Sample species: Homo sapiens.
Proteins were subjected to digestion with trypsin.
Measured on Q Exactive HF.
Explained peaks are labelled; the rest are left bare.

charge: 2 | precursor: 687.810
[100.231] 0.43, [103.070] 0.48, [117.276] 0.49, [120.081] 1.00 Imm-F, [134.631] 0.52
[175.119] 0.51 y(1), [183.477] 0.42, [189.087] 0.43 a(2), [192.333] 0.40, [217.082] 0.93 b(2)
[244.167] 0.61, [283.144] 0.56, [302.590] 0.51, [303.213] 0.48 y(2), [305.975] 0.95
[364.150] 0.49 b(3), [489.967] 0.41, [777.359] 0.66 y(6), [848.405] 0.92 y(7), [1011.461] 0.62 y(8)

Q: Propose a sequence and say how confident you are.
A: SEFYANEAC[+57.0215]KR
Chance of being right: 0.99

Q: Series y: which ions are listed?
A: y1, y2, y6, y7 and y8.

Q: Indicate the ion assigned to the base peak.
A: The peak at m/z 120.081 is assigned to Imm-F, which represents the immonium ion of phenylalanine.